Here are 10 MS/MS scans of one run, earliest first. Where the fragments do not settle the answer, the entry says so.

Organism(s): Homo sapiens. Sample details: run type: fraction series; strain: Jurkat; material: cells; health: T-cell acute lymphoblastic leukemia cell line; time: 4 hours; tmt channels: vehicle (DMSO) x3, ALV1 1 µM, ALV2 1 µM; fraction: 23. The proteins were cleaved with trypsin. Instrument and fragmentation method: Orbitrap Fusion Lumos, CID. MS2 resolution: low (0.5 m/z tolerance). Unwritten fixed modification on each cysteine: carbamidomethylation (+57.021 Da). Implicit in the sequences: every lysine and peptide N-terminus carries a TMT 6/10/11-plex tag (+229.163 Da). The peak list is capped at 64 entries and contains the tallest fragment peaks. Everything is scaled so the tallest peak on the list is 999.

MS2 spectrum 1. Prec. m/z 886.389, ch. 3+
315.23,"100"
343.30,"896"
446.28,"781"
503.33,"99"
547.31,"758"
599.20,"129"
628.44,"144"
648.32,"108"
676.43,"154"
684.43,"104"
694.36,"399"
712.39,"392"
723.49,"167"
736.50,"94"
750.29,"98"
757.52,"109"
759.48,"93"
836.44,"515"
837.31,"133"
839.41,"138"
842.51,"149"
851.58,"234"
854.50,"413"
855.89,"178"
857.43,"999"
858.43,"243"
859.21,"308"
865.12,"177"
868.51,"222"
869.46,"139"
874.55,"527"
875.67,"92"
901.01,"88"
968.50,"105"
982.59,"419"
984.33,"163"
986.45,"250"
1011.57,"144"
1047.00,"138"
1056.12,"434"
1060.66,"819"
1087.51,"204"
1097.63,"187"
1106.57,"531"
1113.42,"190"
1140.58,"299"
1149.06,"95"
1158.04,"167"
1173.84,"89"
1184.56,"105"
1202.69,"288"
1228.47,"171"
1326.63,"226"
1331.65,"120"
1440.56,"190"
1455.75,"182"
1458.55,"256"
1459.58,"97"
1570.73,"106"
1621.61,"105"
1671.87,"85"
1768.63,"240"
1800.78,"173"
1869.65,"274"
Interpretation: LPPGEQCEGEEDTEYM[Oxidation]TPSSR, secure
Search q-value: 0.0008
Organism: Homo sapiens
What each peak is:
  315.23 a1
  343.30 b1
  446.28 y4
  547.31 y5
  676.43 y6-H2O
  694.36 y6
  723.49 b5
  750.29 y13-H2O++
  759.48 y13++
  836.44 b13++
  839.41 y7-H2O
  851.58 b6
  857.43 y7
  858.43 y7 M+1
  901.01 b14++
  982.59 b15++
  986.45 y8
  1011.57 b7
  1047.00 b16-H2O++
  1056.12 b16++
  1060.66 y18++
  1087.51 y9
  1097.63 b17-H2O++
  1106.57 b17++
  1140.58 b8
  1149.06 y20-H2O++
  1158.04 y20++
  1184.56 y10-H2O
  1326.63 b10
  1331.65 y11
  1455.75 b11
  1570.73 b12
  1671.87 b13
  1800.78 b14

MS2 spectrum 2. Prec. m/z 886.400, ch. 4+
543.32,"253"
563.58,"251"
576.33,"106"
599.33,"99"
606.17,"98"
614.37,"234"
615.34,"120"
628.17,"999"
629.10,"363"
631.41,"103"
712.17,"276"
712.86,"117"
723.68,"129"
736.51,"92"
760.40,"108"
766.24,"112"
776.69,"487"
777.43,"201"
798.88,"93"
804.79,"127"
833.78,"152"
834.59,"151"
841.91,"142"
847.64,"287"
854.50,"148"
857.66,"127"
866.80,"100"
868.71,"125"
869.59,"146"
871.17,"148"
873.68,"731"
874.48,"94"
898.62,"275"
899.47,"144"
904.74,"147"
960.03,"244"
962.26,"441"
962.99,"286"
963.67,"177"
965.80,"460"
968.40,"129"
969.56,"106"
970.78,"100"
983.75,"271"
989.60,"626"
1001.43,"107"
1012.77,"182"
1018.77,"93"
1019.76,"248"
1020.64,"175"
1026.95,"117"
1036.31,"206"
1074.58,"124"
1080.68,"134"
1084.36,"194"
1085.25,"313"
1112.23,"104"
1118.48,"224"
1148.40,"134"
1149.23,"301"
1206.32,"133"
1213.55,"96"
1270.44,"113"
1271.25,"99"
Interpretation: no peptide assigned

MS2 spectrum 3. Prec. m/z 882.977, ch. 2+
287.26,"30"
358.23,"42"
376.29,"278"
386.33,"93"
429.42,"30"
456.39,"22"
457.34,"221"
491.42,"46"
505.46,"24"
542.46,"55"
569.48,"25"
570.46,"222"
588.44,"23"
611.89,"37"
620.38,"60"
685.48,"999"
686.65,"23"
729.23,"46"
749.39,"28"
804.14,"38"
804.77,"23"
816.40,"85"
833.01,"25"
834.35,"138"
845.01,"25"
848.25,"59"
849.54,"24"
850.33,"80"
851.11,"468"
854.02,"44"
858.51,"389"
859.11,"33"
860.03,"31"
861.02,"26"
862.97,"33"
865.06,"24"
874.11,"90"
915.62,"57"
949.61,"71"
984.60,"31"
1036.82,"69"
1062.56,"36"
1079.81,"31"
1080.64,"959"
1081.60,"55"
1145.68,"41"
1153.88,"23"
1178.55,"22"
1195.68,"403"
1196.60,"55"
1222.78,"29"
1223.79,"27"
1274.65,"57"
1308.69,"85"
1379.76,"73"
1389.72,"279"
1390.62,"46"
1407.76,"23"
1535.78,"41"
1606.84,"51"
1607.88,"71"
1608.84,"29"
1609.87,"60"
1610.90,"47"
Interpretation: GVAIN[Deamidated]MVTEEDK, secure
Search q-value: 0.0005
Organism: Homo sapiens
What each peak is:
  287.26 b1
  376.29 y1
  386.33 b2
  429.42 a3
  457.34 b3
  491.42 y2
  542.46 a4
  570.46 b4
  620.38 y3
  685.48 b5
  686.65 b5 M+1
  749.39 y4
  816.40 b6
  850.33 y5
  874.11 precursor-H2O++
  915.62 b7
  949.61 y6
  1062.56 y7-H2O
  1080.64 y7
  1081.60 y7 M+1
  1145.68 b9
  1178.55 y8-NH3
  1195.68 y8
  1196.60 y8 M+1
  1274.65 b10
  1308.69 y9
  1379.76 y10
  1389.72 b11
  1390.62 b11 M+1

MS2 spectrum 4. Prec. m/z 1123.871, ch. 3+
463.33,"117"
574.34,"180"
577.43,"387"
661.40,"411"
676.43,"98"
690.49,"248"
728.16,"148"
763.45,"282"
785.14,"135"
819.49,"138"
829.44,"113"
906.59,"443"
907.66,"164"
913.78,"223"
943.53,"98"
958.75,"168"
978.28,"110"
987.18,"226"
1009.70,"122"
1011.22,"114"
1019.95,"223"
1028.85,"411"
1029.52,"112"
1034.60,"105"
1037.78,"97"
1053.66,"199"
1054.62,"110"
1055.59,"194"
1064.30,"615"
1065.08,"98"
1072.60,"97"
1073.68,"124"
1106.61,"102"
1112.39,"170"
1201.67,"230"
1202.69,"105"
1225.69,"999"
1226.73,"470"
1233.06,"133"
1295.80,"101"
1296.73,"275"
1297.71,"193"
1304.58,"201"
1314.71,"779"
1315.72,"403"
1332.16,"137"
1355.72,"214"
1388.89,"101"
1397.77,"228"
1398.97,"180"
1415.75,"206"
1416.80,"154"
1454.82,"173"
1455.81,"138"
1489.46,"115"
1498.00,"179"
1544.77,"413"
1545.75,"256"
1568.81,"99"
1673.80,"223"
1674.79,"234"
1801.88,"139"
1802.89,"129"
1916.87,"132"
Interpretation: GESASPANEEITEEQNGTAN[Deamidated]GFSEINSK, probable
Organism: Homo sapiens
What each peak is:
  463.33 y2
  574.34 b4
  577.43 y3
  661.40 b5
  690.49 y4
  728.16 y12++
  785.14 y13++
  819.49 y5
  829.44 b7
  906.59 y6
  907.66 y6 M+1
  913.78 y15++
  943.53 b8
  958.75 b16++
  978.28 y16++ or b17-H2O++
  987.18 b17++
  1028.85 y17++
  1037.78 b18++
  1053.66 y7
  1054.62 y7 M+1
  1055.59 b9-NH3
  1064.30 b19-H2O++
  1072.60 b9
  1201.67 b10
  1202.69 b10 M+1
  1225.69 y9
  1226.73 y9 M+1
  1296.73 y10
  1314.71 b11
  1315.72 b11 M+1
  1397.77 y11
  1415.75 b12
  1416.80 b12 M+1
  1454.82 y12
  1455.81 y12 M+1
  1498.00 b27++
  1544.77 b13
  1545.75 b13 M+1
  1568.81 y13
  1673.80 b14
  1674.79 b14 M+1
  1801.88 b15
  1802.89 b15 M+1

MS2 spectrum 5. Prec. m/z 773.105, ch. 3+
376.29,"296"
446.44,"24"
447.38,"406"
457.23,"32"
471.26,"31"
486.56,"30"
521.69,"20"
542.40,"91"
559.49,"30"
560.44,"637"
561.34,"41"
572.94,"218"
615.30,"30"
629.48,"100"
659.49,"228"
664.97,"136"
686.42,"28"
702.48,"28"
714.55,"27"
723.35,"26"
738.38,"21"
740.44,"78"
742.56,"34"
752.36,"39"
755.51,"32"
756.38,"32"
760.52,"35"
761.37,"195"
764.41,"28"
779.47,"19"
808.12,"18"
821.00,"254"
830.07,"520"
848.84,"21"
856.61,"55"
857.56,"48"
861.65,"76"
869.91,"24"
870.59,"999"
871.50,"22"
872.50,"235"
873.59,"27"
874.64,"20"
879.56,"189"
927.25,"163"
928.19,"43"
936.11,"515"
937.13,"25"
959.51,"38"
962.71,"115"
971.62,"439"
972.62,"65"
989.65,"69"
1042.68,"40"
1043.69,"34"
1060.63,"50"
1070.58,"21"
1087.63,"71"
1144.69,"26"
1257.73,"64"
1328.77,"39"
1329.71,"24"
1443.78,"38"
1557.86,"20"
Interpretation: QIACGISQGLADNTVIAK, secure
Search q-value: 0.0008
Organism: Homo sapiens
What each peak is:
  376.29 y1
  447.38 y2
  471.26 b2
  542.40 b3
  560.44 y3
  561.34 y3 M+1
  572.94 b9++
  629.48 b10++
  659.49 y4
  664.97 b11++
  702.48 b4
  723.35 y12++
  760.52 y5
  821.00 b14-H2O++
  830.07 b14++
  856.61 y6-H2O
  870.59 b15-H2O++
  872.50 b6
  873.59 b6 M+1
  879.56 b15++ or y15-H2O++
  927.25 b16-H2O++
  936.11 b16++
  959.51 b7
  962.71 b17-H2O++
  971.62 b17++
  989.65 y7
  1042.68 y8-H2O
  1060.63 y8
  1070.58 b8-NH3
  1087.63 b8
  1144.69 b9
  1257.73 b10
  1328.77 b11
  1329.71 b11 M+1
  1443.78 b12
  1557.86 b13

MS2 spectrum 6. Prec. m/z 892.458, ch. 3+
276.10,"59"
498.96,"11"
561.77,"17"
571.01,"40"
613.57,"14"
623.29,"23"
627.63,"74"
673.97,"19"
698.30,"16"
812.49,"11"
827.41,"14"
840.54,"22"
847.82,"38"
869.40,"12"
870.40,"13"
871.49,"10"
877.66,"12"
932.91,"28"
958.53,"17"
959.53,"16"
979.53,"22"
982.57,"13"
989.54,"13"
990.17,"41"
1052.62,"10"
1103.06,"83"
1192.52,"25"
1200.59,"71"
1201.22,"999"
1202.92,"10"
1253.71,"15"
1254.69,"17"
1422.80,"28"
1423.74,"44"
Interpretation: HSLQSVDSGIPTLEIGNPEPVPC, probable
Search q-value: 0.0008
Organism: Homo sapiens
What each peak is:
  276.10 y2
  571.01 b9++
  627.63 b10++
  847.82 b14++
  932.91 b16++
  979.53 b7-NH3
  1103.06 b19++
  1200.59 b21++
  1422.80 y13

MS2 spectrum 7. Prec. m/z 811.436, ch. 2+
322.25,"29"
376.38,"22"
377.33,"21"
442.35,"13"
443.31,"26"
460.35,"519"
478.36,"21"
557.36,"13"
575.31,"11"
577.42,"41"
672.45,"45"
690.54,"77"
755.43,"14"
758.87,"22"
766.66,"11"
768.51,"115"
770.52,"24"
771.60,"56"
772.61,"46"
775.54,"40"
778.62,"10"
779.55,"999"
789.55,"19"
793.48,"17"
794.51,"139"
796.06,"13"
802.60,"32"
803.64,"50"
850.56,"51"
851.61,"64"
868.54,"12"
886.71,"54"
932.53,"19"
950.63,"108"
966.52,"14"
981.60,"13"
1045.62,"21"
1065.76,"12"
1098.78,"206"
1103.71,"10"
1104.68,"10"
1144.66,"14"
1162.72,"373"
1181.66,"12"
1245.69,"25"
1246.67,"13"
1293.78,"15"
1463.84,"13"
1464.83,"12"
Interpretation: FTVLLM[Oxidation]PN[Deamidated]GPMR, secure
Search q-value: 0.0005
Organism: Homo sapiens
What each peak is:
  377.33 b1
  443.31 y4-NH3
  460.35 y4
  478.36 b2
  575.31 y5
  577.42 b3
  690.54 b4
  775.54 a5
  802.60 precursor-H2O++
  803.64 b5
  950.63 b6
  1045.62 y9
  1162.72 b8
  1245.69 y11
  1246.67 y11 M+1

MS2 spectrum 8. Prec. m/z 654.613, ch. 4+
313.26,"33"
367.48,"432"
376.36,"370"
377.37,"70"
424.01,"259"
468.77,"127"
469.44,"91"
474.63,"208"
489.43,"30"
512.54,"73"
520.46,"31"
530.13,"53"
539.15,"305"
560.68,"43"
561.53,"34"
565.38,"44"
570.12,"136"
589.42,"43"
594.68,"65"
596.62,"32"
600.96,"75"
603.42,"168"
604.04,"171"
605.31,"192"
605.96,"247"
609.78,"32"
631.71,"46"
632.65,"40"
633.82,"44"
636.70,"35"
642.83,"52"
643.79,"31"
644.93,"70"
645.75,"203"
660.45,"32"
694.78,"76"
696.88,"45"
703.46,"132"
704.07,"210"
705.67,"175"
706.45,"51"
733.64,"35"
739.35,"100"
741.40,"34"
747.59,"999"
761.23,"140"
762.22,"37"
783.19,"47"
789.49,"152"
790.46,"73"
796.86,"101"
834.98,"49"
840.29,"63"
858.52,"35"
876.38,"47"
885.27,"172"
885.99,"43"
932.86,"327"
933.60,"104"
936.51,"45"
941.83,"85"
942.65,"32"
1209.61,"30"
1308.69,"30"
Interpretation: EVMAEFSDAVTEETLKK with an M+1 precursor, secure
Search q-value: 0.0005
Organism: Homo sapiens
What each peak is:
  367.48 y2++
  376.36 y1
  377.37 y1 M+1
  424.01 y3++
  468.77 b6++
  469.44 y8+++
  474.63 y4++
  539.15 y5++
  570.12 b8++
  589.42 b3
  603.42 y6++ or y12-H2O+++
  605.31 b9++
  645.75 b10-H2O++
  660.45 b4
  703.46 y8++
  705.67 b11++
  733.64 y2
  739.35 y9++
  789.49 b5
  790.46 b5 M+1
  796.86 y10++
  885.27 b14++
  932.86 b15-H2O++
  936.51 b6
  941.83 b15++
  1209.61 b9
  1308.69 b10

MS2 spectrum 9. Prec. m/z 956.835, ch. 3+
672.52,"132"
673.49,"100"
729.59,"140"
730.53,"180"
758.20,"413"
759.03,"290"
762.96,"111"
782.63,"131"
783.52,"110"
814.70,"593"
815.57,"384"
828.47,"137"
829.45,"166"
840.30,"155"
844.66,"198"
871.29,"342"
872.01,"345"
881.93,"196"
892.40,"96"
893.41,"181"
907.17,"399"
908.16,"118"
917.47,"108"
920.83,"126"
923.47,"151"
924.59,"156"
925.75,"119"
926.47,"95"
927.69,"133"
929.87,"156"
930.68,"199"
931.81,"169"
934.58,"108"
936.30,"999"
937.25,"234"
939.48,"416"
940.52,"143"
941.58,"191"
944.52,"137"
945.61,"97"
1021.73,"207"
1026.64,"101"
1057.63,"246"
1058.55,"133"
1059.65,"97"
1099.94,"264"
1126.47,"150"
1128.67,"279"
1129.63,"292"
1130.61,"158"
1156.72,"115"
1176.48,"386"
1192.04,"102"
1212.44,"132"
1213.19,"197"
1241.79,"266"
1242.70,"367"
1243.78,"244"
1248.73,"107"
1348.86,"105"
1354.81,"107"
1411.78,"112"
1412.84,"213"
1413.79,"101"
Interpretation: AM[Oxidation]EAIGHAGTCLGILANDGVLLAAER, probable
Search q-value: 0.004
Organism: Homo sapiens
What each peak is:
  672.52 y6
  729.59 b12++
  758.20 b13++
  762.96 y15++
  814.70 b14++
  828.47 y8
  871.29 b15++
  1026.64 b8
  1057.63 y10
  1058.55 y10 M+1
  1128.67 y11
  1212.44 b22++
  1241.79 y12
  1354.81 y13
  1411.78 y14

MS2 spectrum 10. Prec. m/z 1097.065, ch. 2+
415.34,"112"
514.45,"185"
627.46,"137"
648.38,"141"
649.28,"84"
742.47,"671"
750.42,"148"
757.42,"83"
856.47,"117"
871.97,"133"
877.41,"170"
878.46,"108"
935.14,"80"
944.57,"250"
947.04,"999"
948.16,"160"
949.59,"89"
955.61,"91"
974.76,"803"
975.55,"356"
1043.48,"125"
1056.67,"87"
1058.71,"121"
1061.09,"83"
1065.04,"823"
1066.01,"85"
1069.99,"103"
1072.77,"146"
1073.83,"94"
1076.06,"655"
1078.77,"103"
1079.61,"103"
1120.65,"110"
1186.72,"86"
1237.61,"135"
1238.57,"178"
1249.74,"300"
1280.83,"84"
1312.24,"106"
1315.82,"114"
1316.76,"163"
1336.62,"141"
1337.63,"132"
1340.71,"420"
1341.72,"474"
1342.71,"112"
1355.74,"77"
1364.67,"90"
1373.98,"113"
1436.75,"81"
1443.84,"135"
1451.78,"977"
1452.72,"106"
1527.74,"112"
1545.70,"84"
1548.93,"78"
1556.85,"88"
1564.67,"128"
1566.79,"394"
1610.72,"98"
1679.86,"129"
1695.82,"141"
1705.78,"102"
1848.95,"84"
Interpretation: GQVLN[Deamidated]SDELQELYEGLR, secure
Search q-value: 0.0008
Organism: Homo sapiens
What each peak is:
  415.34 b2
  514.45 b3
  627.46 b4
  742.47 b5
  750.42 y6
  944.57 b7
  1056.67 b8-NH3
  1120.65 y9
  1186.72 b9
  1249.74 y10
  1364.67 y11
  1443.84 b11
  1451.78 y12
  1452.72 y12 M+1
  1548.93 y13-H2O
  1556.85 b12
  1566.79 y13
  1679.86 y14
  1848.95 b14